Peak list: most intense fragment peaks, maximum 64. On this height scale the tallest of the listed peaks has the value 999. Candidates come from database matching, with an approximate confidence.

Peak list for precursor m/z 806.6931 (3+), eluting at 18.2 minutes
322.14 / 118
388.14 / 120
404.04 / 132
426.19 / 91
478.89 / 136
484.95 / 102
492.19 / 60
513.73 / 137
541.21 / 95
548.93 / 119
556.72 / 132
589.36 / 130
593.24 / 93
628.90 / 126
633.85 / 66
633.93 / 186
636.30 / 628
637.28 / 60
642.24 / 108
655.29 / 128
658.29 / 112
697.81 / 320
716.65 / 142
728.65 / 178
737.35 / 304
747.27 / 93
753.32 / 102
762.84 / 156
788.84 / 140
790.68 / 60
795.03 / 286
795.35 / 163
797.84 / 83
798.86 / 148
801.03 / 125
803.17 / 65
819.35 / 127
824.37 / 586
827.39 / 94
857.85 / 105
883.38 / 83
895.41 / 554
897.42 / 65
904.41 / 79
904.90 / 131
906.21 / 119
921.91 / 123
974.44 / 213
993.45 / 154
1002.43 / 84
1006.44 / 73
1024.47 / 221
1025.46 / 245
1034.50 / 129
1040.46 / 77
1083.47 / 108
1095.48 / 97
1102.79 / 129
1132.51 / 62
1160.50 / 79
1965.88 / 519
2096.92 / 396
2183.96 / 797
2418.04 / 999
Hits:
1. SFSMGTPREESNAEASTSDASTR: near certain, 99%
PTMs: none
Chemical formula: C95H152N30O42S
Intensity explained: 61%
Cleavages seen: 11 of 22
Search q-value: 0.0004
From protein: ethanolamine-phosphate cytidylyltransferase (ECT, Q84JV7)
Peak identities: b3 (322.14), b5-H2O (492.19), b6-H2O (593.24), y6 (636.30), b13²⁺ (697.81), y7 (737.35), b14-H2O²⁺ (753.32), b15-H2O²⁺ (788.84), b15²⁺ (797.84), y8 (824.37), b17-NH3²⁺ (883.38), y9 (895.41), y17²⁺ (904.41), y17²⁺ iso1 (904.90), y19-H2O²⁺ (974.44), b9 (993.45), y10-H2O (1006.44), y10 (1024.47), y10 iso1 (1025.46), y20-NH3²⁺ (1040.46), y21-H2O²⁺ (1083.47), y11 (1095.48), y19 (1965.88), y20 (2096.92), y21 (2183.96), precursor (2418.04)

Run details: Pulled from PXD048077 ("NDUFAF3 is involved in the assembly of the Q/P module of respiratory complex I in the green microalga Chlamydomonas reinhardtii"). The sample analysed here came from Chlamydomonas reinhardtii. Recorded for this sample: material: purified mitochondria; extract: immunoprecipitation eluate. Enzyme used for proteolysis: trypsin. Data were collected on Q Exactive.